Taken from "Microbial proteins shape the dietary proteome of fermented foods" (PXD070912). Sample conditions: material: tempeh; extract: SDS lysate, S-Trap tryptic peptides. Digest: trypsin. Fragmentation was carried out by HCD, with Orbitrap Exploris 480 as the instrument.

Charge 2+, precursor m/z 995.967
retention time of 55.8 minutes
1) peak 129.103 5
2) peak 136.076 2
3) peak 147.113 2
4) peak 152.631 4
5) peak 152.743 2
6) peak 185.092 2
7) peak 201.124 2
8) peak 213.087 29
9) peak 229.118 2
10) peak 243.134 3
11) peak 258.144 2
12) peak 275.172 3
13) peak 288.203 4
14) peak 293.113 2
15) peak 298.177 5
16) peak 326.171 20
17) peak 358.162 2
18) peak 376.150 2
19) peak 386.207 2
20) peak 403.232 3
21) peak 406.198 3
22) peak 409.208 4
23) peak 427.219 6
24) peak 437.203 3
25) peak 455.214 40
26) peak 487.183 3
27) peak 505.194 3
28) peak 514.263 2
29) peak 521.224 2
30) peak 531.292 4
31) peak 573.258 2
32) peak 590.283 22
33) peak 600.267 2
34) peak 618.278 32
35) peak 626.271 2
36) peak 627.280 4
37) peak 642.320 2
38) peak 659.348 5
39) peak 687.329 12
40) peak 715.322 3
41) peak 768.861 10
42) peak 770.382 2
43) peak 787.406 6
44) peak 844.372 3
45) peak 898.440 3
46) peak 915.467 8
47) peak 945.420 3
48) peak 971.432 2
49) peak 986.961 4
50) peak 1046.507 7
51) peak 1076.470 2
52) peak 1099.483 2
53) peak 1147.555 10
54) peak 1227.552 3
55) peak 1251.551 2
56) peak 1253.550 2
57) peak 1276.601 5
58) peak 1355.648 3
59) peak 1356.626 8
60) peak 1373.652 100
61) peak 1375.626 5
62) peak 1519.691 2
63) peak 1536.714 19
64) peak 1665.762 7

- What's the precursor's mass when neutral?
  Take the m/z, subtract 1.00728, multiply what remains by 2, and you get 1989.919 Da.

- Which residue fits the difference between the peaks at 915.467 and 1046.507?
  Gap 131.040: methionine (M), residue mass 131.040.

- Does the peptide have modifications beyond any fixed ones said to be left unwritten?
  Modifications to report: none.

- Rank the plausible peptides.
  * PDIEYPETMQQQQQQK: near certain, 99%

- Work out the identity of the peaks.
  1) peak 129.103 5 y(1)-H2O
2) peak 136.076 2 imm. Y
3) peak 147.113 2 y(1)
4) peak 152.631 4 none
5) peak 152.743 2 none
6) peak 185.092 2 a(2)
7) peak 201.124 2 internal-DI-CO
8) peak 213.087 29 b(2)
9) peak 229.118 2 internal-DI
10) peak 243.134 3 internal-IE
11) peak 258.144 2 y(2)-NH3
12) peak 275.172 3 y(2)
13) peak 288.203 4 none
14) peak 293.113 2 internal-EY
15) peak 298.177 5 a(3)
16) peak 326.171 20 b(3)
17) peak 358.162 2 internal-DIE
18) peak 376.150 2 none
19) peak 386.207 2 y(3)-NH3
20) peak 403.232 3 y(3)
21) peak 406.198 3 internal-IEY
22) peak 409.208 4 none
23) peak 427.219 6 a(4)
24) peak 437.203 3 b(4)-H2O
25) peak 455.214 40 b(4)
26) peak 487.183 3 none
27) peak 505.194 3 none
28) peak 514.263 2 y(4)-NH3
29) peak 521.224 2 internal-DIEY
30) peak 531.292 4 y(4)
31) peak 573.258 2 none
32) peak 590.283 22 a(5)
33) peak 600.267 2 b(5)-H2O
34) peak 618.278 32 b(5)
35) peak 626.271 2 none
36) peak 627.280 4 none
37) peak 642.320 2 y(5)-NH3
38) peak 659.348 5 y(5)
39) peak 687.329 12 y(11)^2
40) peak 715.322 3 none
41) peak 768.861 10 y(12)^2
42) peak 770.382 2 y(6)-NH3
43) peak 787.406 6 y(6)
44) peak 844.372 3 b(7)
45) peak 898.440 3 y(7)-NH3
46) peak 915.467 8 y(7)
47) peak 945.420 3 b(8)
48) peak 971.432 2 none
49) peak 986.961 4 precursor-H2O^2
50) peak 1046.507 7 y(8)
51) peak 1076.470 2 b(9)
52) peak 1099.483 2 none
53) peak 1147.555 10 y(9)
54) peak 1227.552 3 none
55) peak 1251.551 2 none
56) peak 1253.550 2 none
57) peak 1276.601 5 y(10)
58) peak 1355.648 3 y(11)-H2O
59) peak 1356.626 8 y(11)-NH3
60) peak 1373.652 100 y(11)
61) peak 1375.626 5 none
62) peak 1519.691 2 y(12)-NH3
63) peak 1536.714 19 y(12)
64) peak 1665.762 7 y(13)

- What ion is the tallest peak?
  m/z 1373.652 = y(11); the last 11 residues (PETMQQQQQQK), charge 1+.

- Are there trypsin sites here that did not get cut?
  None were missed.

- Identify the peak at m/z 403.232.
  m/z 403.232 is assigned as y(3), that is, the last 3 residues (QQK), charge 1+.